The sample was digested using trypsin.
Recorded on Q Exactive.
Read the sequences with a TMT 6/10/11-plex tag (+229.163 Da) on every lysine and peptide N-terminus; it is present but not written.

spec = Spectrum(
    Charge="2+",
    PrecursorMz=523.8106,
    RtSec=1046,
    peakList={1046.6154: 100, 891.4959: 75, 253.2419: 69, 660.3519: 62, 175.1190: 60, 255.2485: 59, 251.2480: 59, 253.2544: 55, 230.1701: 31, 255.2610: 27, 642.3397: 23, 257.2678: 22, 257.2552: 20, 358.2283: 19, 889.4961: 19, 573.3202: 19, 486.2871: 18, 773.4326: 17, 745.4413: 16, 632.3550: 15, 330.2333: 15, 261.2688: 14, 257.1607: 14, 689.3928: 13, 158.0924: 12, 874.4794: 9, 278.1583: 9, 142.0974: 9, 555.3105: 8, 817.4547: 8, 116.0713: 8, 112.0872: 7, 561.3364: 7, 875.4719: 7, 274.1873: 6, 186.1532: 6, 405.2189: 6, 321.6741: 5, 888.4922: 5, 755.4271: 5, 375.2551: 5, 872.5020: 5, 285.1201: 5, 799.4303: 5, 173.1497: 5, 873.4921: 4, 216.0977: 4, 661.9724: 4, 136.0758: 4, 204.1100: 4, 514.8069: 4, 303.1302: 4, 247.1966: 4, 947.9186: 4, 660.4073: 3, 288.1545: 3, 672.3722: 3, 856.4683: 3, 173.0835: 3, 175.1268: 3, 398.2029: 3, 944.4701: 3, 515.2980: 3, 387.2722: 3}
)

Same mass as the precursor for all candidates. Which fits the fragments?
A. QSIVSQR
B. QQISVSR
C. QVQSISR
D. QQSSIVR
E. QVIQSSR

D
b and y ions matched to peaks: 4 for A, 6 for B, 4 for C, 11 for D and 4 for E.

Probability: 0.99
Peak identities: 175.1190 is y1, 274.1873 is y2, 387.2722 is y3, 561.3364 is y5, 689.3928 is y6, 358.2283 is b1, 486.2871 is b2, 573.3202 is b3, 660.3519 is b4, 773.4326 is b5, 872.5020 is b6, 158.0924 is y1-NH3, 257.1607 is y2-NH3, 672.3722 is y6-NH3, 555.3105 is b3-H2O, 642.3397 is b4-H2O, 755.4271 is b5-H2O, 330.2333 is a1, 632.3550 is a4, 745.4413 is a5, 514.8069 is parent-H2O^2+, 515.2980 is parent-NH3^2+, 1046.6154 is parent, 285.1201 is int. QSS-H2O, 288.1545 is int. SSI, 303.1302 is int. QSS, 112.0872 is Imm-R-NH3, 230.1701 is cleaved tag